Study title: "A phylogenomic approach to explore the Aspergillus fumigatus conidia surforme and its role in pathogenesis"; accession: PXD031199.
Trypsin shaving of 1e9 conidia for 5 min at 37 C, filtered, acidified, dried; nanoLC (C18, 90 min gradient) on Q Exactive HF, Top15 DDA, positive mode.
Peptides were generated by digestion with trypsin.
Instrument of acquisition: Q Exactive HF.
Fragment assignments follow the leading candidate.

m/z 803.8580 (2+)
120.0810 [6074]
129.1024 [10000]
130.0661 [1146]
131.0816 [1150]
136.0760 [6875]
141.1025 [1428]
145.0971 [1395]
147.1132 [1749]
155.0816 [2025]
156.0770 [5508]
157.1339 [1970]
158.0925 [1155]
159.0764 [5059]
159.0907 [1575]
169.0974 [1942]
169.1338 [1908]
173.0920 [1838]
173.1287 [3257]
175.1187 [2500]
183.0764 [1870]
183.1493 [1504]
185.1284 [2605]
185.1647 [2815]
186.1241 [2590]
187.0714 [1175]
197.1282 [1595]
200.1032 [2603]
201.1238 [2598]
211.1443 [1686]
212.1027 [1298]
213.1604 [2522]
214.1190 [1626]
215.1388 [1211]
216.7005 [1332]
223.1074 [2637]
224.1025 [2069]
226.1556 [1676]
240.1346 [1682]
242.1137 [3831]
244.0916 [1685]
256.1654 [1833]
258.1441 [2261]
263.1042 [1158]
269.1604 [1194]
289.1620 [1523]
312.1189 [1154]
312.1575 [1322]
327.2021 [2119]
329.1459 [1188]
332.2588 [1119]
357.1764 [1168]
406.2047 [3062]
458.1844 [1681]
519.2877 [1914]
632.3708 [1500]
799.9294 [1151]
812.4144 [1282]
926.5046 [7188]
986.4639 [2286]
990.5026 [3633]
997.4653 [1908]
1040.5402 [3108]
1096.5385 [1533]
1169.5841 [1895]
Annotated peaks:
175.1187  y1
289.1620  y3
986.4639  y9
329.1459  b3
458.1844  b4
158.0925  y1-NH3
183.0764  b2-H2O
312.1189  b3-NH3
173.0920  a2
136.0760  imm. Y
Plausible peptides:
1. [Acetyl]-SAQEYYNSGYIGGR - probable, 90%
Chemical formula: C70H99N19O25
Theoretical neutral mass: 1605.7060 Da
Precursor error: -2.8 ppm
Matched intensity: 15%
Residues the ladder does not order: S1-Q3, Y6-I11